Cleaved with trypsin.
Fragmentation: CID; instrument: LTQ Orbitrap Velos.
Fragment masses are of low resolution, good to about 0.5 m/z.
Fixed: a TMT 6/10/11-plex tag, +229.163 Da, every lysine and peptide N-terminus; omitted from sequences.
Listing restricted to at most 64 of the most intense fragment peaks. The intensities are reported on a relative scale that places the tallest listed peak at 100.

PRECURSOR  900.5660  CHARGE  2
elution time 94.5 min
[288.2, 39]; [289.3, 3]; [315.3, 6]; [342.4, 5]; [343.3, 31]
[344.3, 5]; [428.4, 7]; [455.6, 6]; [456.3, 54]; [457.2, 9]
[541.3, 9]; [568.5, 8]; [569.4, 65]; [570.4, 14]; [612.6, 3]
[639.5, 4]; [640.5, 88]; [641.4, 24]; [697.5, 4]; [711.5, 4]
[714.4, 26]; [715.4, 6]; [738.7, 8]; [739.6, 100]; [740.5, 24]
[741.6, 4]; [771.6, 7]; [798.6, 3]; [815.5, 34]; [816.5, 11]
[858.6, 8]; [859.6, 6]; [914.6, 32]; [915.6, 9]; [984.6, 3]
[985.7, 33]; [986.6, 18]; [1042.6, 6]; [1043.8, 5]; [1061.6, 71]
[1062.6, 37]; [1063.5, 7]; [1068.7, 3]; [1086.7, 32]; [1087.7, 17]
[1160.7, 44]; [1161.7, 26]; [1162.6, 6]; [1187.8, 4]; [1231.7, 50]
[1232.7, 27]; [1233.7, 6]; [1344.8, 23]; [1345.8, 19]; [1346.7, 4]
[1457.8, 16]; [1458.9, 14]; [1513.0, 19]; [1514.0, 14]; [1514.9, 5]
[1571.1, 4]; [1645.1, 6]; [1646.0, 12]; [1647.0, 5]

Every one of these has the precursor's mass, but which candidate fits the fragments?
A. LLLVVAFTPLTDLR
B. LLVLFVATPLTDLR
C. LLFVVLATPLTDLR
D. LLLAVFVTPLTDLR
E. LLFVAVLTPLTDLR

Answer: D
Matched b and y ions per candidate: 12 for A, 11 for B, 11 for C, 17 for D and 10 for E.

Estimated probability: 0.99
Fragment annotation: 288.2 is y2+, 315.3 is a1+, 343.3 is b1+, 428.4 is a2+, 456.3 is b2+, 457.2 is b2+ isotope, 541.3 is a3+, 569.4 is b3+, 570.4 is b3+ isotope, 612.6 is a4+, 640.5 is b4+, 641.4 is b4+ isotope, 697.5 is y6-NH3+, 711.5 is a5+, 714.4 is y6+, 715.4 is y6+ isotope, 739.6 is b5+, 740.5 is b5+ isotope, 798.6 is y7-NH3+, 815.5 is y7+, 816.5 is y7+ isotope, 858.6 is a6+, 914.6 is y8+, 915.6 is y8+ isotope, 985.7 is b7+, 986.6 is b7+ isotope, 1061.6 is y9+, 1062.6 is y9+ isotope, 1068.7 is b8-H2O+, 1086.7 is b8+, 1087.7 is b8+ isotope, 1160.7 is y10+, 1161.7 is y10+ isotope, 1231.7 is y11+, 1232.7 is y11+ isotope, 1344.8 is y12+, 1345.8 is y12+ isotope, 1457.8 is y13+, 1458.9 is y13+ isotope, 1513.0 is b12+, 1514.0 is b12+ isotope